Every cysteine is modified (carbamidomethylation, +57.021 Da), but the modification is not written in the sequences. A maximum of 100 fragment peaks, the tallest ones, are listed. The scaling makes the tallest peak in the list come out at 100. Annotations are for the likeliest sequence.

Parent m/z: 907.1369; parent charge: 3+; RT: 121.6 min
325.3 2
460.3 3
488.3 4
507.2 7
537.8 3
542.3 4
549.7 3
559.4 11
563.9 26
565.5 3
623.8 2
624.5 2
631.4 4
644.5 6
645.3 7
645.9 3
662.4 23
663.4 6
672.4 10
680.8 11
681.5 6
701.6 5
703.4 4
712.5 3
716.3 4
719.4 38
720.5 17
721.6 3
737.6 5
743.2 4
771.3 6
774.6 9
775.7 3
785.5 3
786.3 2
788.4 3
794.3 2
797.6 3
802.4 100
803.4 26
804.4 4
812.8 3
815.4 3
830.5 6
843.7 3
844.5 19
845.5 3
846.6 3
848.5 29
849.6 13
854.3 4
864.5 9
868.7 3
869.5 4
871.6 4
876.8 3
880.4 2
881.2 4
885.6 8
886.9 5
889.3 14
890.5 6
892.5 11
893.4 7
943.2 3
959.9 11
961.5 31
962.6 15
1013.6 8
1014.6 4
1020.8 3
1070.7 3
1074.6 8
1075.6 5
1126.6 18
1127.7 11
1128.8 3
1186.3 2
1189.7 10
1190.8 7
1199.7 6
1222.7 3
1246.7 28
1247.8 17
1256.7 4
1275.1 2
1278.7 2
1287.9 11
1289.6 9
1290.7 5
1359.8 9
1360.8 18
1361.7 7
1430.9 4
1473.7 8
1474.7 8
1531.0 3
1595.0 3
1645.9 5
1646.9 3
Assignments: 565.5 -> y5; 662.4 -> y6 +P; 719.4 -> y7 +G; 848.5 -> y8 +E; 961.5 -> y9 +I; 1074.6 -> y10 +I; 537.8 -> y10++; 1189.7 -> y11 +D; 1246.7 -> y12 +G; 1359.8 -> y13 +I; 1430.9 -> y14 +A; 797.6 -> y15++ +Y; 959.9 -> y18++ +PNI; 488.3 -> b3 +[+43.0058]-QCR; 703.4 -> b5 +TN; 802.4 -> b6 +V; 1013.6 -> b8 +PN; 507.2 -> b8++; 563.9 -> b9++ +I; 1289.6 -> b10 +Y; 1360.8 -> b11 +A; 1473.7 -> b12 +I; 1645.9 -> b14 +GD; 830.5 -> y8-H2O; 460.3 -> a3; 680.8 -> b11++ or y13++; 1126.6 -> b9 or b20++; 663.4 -> y6 isotope; 720.5 -> y7 isotope; 803.4 -> b6 isotope; 849.6 -> y8 isotope; 962.6 -> y9 isotope; 1014.6 -> b8 isotope; 1075.6 -> y10 isotope; 1190.8 -> y11 isotope; 1247.8 -> y12 isotope; 1290.7 -> b10 isotope; 1361.7 -> b11 isotope; 1474.7 -> b12 isotope; 1646.9 -> b14 isotope
Proposed sequence: [+43.0058]-QCRTNVPNIYAIGDIIEGPPLAHK
Confidence: 0.90
Alternative assignments: n/a
Monoisotopic mass: 2718.3912 Da
Bonds covered: 15 of 23
Species: Bacillus subtilis
Measured neutral mass: 2718.389 Da
Order not fixed by the main ion series: Q1-R3, T4-N5, P7-N8, P20-K24

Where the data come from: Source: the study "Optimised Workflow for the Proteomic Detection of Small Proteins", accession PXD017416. The material is from Bacillus subtilis subsp. subtilis str. 168. Sample details: strain: 168 trp+; material: cells; extract: Lys-C digest; method: LTQ Orbitrap Elite, CID. The peptide ions were fragmented by CID. Low-resolution MS/MS; allow 0.5 m/z on fragment masses.